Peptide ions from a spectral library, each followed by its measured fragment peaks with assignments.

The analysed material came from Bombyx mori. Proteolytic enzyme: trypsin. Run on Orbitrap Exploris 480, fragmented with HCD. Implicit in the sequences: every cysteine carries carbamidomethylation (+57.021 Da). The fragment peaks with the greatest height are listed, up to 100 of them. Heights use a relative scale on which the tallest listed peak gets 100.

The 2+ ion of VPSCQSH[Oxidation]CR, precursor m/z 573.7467
129.103, 12
130.088, 3
133.044, 13 immonium C(cam)
133.062, 4
136.063, 2
139.088, 2
143.047, 2
145.020, 2
147.114, 8
157.098, 13 internal PS-CO
167.083, 2 internal PS-H2O
169.135, 22 a2
175.120, 17 y1
178.065, 2
184.074, 7
185.058, 4
185.093, 19 internal PS
197.129, 13 b2
202.084, 8
215.116, 4
216.099, 4 internal QS
230.079, 7
242.152, 6
248.073, 6 internal SC
248.161, 3
255.147, 5
258.055, 3
259.076, 3
284.162, 2 b3
289.098, 3 internal CQ
314.185, 7
317.129, 2
318.129, 2 y2-NH3
327.116, 7 internal PSC-H2O
335.153, 3 y2
345.126, 5 internal PSC
369.143, 2
376.133, 2 internal SCQ
423.163, 5 y6-H2O^2
432.170, 11 y6^2
445.205, 2
461.200, 3
473.193, 3
475.683, 7 y7^2
488.206, 8 y3
515.227, 3
515.333, 50
515.702, 6 y8-NH3^2
516.223, 3
516.329, 22
520.291, 2
524.212, 74 y8^2
529.313, 2
555.329, 26
556.320, 8
685.293, 3 y5-H2O
686.283, 11
687.270, 2
703.300, 33 y5
846.302, 2 y6-NH3
863.329, 42 y6
899.429, 28
930.358, 2
932.352, 8 y7-H2O
933.344, 6 y7-NH3
934.318, 2
950.113, 3
950.363, 100 y7
960.365, 4
961.329, 2
1047.416, 20 y8
Match probability: 90%